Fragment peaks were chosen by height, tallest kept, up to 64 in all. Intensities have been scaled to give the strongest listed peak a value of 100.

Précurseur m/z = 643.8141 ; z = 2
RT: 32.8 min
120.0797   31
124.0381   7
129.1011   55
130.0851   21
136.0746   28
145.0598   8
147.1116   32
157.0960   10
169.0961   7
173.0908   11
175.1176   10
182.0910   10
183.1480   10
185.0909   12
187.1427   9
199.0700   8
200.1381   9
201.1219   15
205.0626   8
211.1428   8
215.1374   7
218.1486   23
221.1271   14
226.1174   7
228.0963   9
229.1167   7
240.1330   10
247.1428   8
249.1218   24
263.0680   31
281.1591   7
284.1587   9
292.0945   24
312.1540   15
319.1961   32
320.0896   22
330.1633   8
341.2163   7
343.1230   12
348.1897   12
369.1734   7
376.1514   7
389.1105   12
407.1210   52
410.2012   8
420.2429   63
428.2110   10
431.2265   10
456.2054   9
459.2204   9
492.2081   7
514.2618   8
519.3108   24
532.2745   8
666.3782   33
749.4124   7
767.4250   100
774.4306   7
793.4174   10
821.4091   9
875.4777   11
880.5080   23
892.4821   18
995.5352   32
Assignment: SGM(+15.99)DITFVTTAK (0.99)
Mods: oxidation on M3; Chemical formula: C55H91N13O20S; Monoisotopic mass: 1285.6224 Da; Cleavages seen: 10 of 11; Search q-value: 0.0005; Species: Flavobacterium johnsoniae; Termini: one end was not made by the enzyme; Residues the ladder does not order: S1-G2
Fragment annotation: 767.4250 y7; 420.2429 y4; 129.1011 y1-H2O; 407.1210 b4; 666.3782 y6; 995.5352 y9; 319.1961 y3; 147.1116 y1; 120.0797 imm(F); 263.0680 M(+15.99)D internal; 292.0945 b3; 519.3108 y5; 249.1218 TF internal; 218.1486 y2; 880.5080 y8; 320.0896 GM(+15.99)D internal; 130.0851 y1-NH3; 312.1540 DIT-H2O internal; 201.1219 y2-NH3; 221.1271 TF-CO internal; 343.1230 b4-CH4SO; 348.1897 TFV internal; 389.1105 b4-H2O; 173.0908 TA internal; 187.1427 IT-CO internal; 228.0963 b3-CH4SO; 200.1381 y2-H2O; 456.2054 b5-CH4SO; 205.0626 GM(+15.99) internal; 330.1633 DIT internal; 247.1428 FV internal; 145.0598 b2; 376.1514 M(+15.99)DI internal; 749.4124 y7-H2O; 229.1167 DI internal; 215.1374 IT internal

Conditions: The sample material stems from Flavobacterium johnsoniae UW101. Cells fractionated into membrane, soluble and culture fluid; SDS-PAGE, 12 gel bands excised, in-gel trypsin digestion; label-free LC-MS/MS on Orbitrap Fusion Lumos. Experimental condition: strain: UW101; material: soluble fraction; extract: SDS-PAGE gel bands, trypsin digest. Enzyme used for proteolysis: trypsin. Mass spectrometer: Orbitrap Fusion Lumos.